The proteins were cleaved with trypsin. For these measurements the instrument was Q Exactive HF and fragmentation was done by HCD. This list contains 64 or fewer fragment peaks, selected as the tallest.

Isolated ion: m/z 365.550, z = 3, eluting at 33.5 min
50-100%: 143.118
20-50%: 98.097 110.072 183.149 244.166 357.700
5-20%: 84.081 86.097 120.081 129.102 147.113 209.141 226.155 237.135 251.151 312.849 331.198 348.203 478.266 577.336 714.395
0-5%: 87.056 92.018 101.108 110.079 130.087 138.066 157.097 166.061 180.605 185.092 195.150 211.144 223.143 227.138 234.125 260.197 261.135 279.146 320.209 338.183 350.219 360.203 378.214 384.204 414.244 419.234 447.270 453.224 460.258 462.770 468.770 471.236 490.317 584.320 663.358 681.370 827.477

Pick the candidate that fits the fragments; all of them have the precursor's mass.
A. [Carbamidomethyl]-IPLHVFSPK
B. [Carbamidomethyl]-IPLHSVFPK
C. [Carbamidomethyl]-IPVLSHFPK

A.

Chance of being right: 0.90
Fragment annotation: {"Imm-K-17": 84.08, "Imm-L/I": 86.10, "Imm-K": 101.11, "Imm-H": 110.07, "Imm-F": 120.08, "y1-18": 129.10, "y1-17": 130.09, "a1": 143.12, "y1": 147.11, "y3-18^2": 157.10, "internal PL-28": 183.15, "internal SP": 185.09, "internal HV-28": 209.14, "internal PL": 211.14, "y2-18": 226.16, "y2-17": 227.14, "internal HV": 237.14, "y2": 244.17, "internal LH": 251.15, "y3": 331.20, "internal PLH": 348.20, "internal LHV": 350.22, "y6^2": 357.70, "internal HVF": 384.20, "y7^2": 414.24, "internal PLHV": 447.27, "y4-18": 460.26, "y8^2": 462.77, "internal HVFS": 471.24, "y4": 478.27, "y5": 577.34, "internal PLHVFS": 681.37, "y6": 714.40, "y7": 827.48}